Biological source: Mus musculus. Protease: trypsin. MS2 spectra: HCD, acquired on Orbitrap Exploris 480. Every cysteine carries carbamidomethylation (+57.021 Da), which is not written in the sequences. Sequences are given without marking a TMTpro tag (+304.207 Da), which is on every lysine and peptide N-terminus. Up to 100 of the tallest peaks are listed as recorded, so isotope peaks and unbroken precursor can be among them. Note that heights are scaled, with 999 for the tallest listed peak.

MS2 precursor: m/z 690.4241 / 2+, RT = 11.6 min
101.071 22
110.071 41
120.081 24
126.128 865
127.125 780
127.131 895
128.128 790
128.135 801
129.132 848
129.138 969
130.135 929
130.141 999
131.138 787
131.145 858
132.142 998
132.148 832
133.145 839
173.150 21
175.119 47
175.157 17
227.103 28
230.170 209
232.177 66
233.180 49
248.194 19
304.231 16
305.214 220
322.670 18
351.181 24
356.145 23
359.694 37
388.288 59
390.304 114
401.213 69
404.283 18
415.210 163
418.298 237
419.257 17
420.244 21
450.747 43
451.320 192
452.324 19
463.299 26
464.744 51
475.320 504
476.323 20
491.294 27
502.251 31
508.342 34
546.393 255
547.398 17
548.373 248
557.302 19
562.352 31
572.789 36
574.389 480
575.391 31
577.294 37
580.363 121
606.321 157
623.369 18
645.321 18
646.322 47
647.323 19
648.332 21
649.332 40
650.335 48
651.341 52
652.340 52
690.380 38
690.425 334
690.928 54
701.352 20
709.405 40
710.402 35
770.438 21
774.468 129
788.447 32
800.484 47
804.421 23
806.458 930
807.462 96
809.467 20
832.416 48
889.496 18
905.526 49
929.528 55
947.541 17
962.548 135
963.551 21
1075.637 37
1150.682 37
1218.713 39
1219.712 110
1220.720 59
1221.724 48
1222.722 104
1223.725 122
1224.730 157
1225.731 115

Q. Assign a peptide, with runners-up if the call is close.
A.
- LGVPEEK, probability 0.99

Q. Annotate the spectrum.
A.
451.32	y1
580.36	y2
709.41	y3
806.46	y4
905.53	y5
962.55	y6
418.30	b1
475.32	b2
574.39	b3
800.48	b5
929.53	b6
562.35	y2-H2O
788.45	y4-H2O
390.30	a1
546.39	a3
690.43	p²⁺
227.10	PE internal
356.15	PEE internal
305.21	tag ion
126.13	tag reporter
127.13	tag reporter
127.13	tag reporter
128.13	tag reporter
128.14	tag reporter
129.13	tag reporter
129.14	tag reporter
130.14	tag reporter
130.14	tag reporter
131.14	tag reporter
131.15	tag reporter
132.14	tag reporter
132.15	tag reporter
133.15	tag reporter
452.32	y1 iso1
476.32	b2 iso1
547.40	a3 iso1
575.39	b3 iso1
690.93	p²⁺ iso1
807.46	y4 iso1
963.55	y6 iso1